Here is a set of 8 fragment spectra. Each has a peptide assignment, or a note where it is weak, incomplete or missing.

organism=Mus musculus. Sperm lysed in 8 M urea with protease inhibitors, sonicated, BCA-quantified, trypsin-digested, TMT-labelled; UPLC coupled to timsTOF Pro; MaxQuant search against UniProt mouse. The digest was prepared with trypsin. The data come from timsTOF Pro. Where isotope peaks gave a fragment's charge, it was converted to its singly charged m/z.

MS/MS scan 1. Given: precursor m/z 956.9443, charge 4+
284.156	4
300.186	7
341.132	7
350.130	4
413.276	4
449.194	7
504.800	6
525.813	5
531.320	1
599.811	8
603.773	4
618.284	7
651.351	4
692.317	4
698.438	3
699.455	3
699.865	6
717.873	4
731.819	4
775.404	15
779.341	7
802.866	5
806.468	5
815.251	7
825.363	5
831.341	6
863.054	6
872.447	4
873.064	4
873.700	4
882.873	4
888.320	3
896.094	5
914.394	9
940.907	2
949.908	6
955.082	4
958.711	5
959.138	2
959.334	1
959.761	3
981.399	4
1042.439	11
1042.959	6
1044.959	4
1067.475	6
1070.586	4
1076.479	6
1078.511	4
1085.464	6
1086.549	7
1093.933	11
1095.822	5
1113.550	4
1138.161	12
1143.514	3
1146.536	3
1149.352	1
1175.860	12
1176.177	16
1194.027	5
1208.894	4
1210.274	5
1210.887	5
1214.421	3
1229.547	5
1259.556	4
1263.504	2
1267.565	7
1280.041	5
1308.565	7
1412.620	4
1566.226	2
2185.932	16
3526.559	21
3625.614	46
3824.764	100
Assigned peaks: 603.773 -> y9^2, 1042.439 -> y15^2, 1280.041 -> y19^2, 1308.565 -> y20^2 +G, 1138.161 -> y26^3, 1175.860 -> y27^3 +L, 1208.894 -> y28^3 +V, 300.186 -> b3 +SLV, 413.276 -> b4 +L, 825.363 -> y12-NH3^2, 940.907 -> y14-NH3^2, 1566.226 -> b25-NH3^2, 3824.764 -> precursor
Candidate peptides: {"SLVLQRPQTWGDC[Carbamidomethyl]VTWAC[Carbamidomethyl]HHWHTQYC[Carbamidomethyl]N[Deamidated]NIR": "15%", "SLVLQRPQTWGDC[Carbamidomethyl]VTWAC[Carbamidomethyl]HHWHTQYC[Carbamidomethyl]NN[Deamidated]IR": "10%", "SLVLQRPQTWGDC[Carbamidomethyl]VTWAC[Carbamidomethyl]HHWHTQ[Deamidated]YC[Carbamidomethyl]NNIR": "10%", "other": "65%"}
Positional isomers that this scan does not fully resolve.

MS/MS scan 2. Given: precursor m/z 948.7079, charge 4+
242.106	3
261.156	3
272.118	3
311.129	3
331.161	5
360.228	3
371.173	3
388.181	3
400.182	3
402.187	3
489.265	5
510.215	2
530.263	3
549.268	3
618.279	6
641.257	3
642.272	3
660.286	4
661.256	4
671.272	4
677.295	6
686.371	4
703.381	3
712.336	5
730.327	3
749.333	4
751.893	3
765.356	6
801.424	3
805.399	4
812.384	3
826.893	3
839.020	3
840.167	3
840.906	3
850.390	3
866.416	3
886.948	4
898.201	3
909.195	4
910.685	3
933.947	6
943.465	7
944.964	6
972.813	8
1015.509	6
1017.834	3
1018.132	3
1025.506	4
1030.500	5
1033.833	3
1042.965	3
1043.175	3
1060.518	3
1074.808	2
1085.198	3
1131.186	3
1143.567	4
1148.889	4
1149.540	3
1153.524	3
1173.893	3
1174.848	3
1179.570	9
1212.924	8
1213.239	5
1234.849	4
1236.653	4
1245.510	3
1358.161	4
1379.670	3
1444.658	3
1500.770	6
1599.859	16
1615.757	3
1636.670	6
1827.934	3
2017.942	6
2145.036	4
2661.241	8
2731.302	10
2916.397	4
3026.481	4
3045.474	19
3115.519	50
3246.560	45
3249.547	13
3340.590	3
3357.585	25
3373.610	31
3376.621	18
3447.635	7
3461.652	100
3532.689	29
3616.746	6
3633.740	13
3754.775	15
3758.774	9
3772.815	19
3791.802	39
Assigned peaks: nothing assigned
Candidate peptides: no peptide assigned

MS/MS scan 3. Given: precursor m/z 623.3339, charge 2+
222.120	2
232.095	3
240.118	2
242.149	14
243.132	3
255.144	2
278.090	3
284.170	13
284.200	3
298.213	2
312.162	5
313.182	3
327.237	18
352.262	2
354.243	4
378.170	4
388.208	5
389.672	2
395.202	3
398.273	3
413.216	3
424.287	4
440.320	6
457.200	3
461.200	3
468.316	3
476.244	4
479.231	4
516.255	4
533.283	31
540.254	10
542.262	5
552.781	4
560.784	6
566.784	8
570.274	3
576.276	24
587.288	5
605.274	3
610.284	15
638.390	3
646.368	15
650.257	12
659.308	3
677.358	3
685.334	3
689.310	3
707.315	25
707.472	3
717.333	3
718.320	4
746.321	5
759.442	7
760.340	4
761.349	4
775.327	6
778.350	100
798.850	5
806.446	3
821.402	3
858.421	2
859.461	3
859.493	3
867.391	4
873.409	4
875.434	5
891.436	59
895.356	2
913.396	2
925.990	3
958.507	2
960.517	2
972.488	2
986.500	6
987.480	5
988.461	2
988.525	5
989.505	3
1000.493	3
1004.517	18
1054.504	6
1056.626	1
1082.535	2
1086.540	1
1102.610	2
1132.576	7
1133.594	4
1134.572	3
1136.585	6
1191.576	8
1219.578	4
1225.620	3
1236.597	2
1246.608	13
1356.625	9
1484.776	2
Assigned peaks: 284.170 -> y2 +HK, 413.216 -> y3 +E, 576.276 -> y4 +Y, 707.315 -> y5 +M, 778.350 -> y6 +A, 891.436 -> y7 +I, 1004.517 -> y8 +L, 1132.576 -> y10 +GA, 242.149 -> b3 +LGA, 468.316 -> b5 +LI, 395.202 -> y3-H2O, 689.310 -> y5-H2O, 760.340 -> y6-H2O, 986.500 -> y8-H2O, 440.320 -> a5, 298.213 -> internal ALI, 479.231 -> internal IAMY
Candidate peptides: {"LGALIAMYEHK": "99%"}
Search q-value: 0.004
Source protein: Glucose-6-phosphate isomerase (Gpi, P06745)
Specificity: one end was not made by the enzyme

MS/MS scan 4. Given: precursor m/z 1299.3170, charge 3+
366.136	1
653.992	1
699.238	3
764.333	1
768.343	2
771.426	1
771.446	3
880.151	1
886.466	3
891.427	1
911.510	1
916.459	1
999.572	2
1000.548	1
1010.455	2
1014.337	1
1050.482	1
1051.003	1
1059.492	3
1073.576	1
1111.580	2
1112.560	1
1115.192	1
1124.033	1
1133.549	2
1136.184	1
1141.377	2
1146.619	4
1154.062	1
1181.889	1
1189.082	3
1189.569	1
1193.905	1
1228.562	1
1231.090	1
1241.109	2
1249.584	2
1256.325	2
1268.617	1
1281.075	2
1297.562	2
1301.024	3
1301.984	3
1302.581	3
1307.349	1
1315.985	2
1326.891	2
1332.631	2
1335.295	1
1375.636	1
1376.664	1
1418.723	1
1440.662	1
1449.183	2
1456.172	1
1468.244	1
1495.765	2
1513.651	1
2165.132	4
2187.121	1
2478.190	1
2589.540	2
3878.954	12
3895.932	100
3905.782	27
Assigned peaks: 771.446 -> y7, 886.466 -> y8 +N[Deamidated], 999.572 -> y9 +L, 1146.619 -> y10 +F, 1418.723 -> y13 +GQS, 2165.132 -> y20, 1111.580 -> y21^2 +G, 1249.584 -> b13, 1189.082 -> b24^2, 2478.190 -> b25 +T, 1375.636 -> b28^2 +GQS, 1449.183 -> b29^2 +F, 1050.482 -> b22-NH3^2, 1124.033 -> b23-NH3^2, 1231.090 -> b25-NH3^2, 1440.662 -> b29-NH3^2, 3895.932 -> precursor
Candidate peptides: {"AGSTNQQAAHPSVPQAEGTGQVFLTGQSFLN[Deamidated]GQNLLAR": "60%", "other": "40%"}

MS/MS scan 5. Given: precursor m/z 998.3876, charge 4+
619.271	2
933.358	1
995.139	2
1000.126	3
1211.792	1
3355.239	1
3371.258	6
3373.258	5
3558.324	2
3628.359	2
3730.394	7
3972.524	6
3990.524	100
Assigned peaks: 3558.324 -> y30, 3730.394 -> y32 +TA, 933.358 -> y32^4, 619.271 -> b6, 3355.239 -> y28-NH3, 3990.524 -> precursor
Candidate peptides: {"PYTAGEPC[Carbamidomethyl]ASC[Carbamidomethyl]PDHC[Carbamidomethyl]EDGLC[Carbamidomethyl]TNSC[Carbamidomethyl]GHEDKYTNC[Carbamidomethyl]K": "60%", "other": "40%"}

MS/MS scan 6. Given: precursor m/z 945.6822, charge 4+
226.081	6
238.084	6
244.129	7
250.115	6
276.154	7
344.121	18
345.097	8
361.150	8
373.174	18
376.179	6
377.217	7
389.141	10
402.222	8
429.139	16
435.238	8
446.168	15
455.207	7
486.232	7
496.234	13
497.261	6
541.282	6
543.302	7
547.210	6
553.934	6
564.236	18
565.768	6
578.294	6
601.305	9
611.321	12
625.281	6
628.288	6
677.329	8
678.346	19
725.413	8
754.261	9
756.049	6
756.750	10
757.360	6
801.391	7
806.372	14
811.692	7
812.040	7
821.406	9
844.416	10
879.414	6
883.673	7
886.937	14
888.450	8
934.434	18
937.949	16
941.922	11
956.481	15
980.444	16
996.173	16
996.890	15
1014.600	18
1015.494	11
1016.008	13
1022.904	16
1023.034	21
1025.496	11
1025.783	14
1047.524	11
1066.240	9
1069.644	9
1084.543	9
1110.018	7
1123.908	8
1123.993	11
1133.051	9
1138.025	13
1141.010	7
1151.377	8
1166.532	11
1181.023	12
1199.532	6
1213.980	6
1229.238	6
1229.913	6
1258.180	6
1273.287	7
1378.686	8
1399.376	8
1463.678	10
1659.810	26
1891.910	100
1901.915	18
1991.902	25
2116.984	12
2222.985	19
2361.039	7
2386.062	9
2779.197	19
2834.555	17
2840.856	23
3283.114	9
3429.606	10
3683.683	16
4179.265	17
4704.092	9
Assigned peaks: 611.321 -> y5, 541.282 -> y9^2, 886.937 -> y15^2, 1901.915 -> y16 +E, 1015.494 -> y17^2 +K, 677.329 -> y17^3, 628.288 -> b11^2, 1110.018 -> b19^2, 435.238 -> y7-H2O^2, 821.406 -> y14-NH3^2
Candidate peptides: {"PPFERPEAEAMC[Carbamidomethyl]TSFKENPTTFMGHYLHEVAR": "60%", "other": "40%"}

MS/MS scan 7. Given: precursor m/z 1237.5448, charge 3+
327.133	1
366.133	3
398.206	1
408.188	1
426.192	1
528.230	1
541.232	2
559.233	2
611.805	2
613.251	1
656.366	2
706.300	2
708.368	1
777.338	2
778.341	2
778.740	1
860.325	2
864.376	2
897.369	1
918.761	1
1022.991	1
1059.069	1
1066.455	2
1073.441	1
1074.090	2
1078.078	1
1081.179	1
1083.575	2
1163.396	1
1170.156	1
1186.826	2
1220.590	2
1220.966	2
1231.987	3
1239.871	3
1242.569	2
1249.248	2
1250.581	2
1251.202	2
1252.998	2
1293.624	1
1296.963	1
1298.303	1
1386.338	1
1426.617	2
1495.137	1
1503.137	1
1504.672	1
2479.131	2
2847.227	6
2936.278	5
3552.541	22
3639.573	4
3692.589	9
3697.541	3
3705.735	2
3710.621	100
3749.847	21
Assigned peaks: 2847.227 -> y24, 1503.137 -> y26^2 +AS, 3552.541 -> y31, 3639.573 -> y32 +S, 559.233 -> b6, 706.300 -> b7 +F, 777.338 -> b8 +A, 864.376 -> b9 +S, 426.192 -> b5-H2O, 541.232 -> b6-H2O
Candidate peptides: {"ASPTSDFASPTYDLISSGC[Carbamidomethyl]C[Carbamidomethyl]QDETC[Carbamidomethyl]KVYPLFGH": "60%", "other": "40%"}

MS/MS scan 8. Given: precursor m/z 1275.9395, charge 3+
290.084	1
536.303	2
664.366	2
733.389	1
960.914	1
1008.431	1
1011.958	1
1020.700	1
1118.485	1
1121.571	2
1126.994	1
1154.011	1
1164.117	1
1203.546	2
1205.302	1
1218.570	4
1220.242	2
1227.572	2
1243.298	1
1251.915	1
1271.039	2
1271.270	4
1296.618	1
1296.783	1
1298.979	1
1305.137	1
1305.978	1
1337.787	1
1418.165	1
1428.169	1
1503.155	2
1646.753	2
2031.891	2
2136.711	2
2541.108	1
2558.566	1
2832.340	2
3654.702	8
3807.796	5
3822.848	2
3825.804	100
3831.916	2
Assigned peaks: 536.303 -> y4, 664.366 -> y5 +Q, 1121.571 -> y9, 1503.155 -> y25^2, 1218.570 -> y31^3, 1203.546 -> b21^2
Candidate peptides: {"ATPPQIVNGN[Deamidated]HYC[Carbamidomethyl]GDYELFVEAVEQDTLQEFLK": "25%", "ATPPQIVN[Deamidated]GNHYC[Carbamidomethyl]GDYELFVEAVEQDTLQEFLK": "25%", "other": "50%"}
Positional isomers that this scan does not fully resolve.